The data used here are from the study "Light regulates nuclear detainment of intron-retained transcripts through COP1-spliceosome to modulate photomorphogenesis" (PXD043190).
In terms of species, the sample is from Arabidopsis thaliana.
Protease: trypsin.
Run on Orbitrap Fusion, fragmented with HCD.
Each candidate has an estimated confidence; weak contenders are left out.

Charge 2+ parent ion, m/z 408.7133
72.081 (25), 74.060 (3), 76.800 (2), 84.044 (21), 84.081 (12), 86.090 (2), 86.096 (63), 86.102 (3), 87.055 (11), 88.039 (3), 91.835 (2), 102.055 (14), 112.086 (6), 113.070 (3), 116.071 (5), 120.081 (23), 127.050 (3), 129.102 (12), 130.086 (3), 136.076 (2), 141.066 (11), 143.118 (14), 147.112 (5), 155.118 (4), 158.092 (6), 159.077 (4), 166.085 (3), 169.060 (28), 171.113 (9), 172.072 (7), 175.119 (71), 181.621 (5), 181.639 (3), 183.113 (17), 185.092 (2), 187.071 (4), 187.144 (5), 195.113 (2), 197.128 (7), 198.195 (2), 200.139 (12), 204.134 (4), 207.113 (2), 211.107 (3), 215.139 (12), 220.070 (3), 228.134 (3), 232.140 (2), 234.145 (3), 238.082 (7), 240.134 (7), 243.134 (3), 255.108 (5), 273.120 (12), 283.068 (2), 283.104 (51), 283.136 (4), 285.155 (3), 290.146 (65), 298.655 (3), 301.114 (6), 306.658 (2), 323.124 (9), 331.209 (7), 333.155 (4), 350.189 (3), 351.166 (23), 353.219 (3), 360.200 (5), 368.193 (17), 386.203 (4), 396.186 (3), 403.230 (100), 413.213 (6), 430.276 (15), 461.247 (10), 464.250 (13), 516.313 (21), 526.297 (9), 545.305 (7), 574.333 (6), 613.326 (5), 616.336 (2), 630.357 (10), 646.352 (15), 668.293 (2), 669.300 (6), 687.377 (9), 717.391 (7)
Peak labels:
imm(E-H2O)	84.04
imm(L/I)	86.10
imm(N)	87.06
imm(D)	88.04
a1	102.06
imm(R-NH3)	112.09
y1-NH3	158.09
a2	159.08
b2-H2O	169.06
int. GN	172.07
y1	175.12
b2	187.07
int. NI-CO	200.14
int. NI	228.13
a3	273.12
b3-H2O	283.10
int. GNI	285.16
y2	290.15
b3	301.11
y3-NH3	386.20
b4-H2O	396.19
y3	403.23
y4	516.31
y5-NH3	613.33
y5	630.36
y6	687.38
Rank 1: EGNIIDR [99%]
Mass error: -2.1 ppm; Organism: Arabidopsis thaliana; Neutral mass: 815.412 Da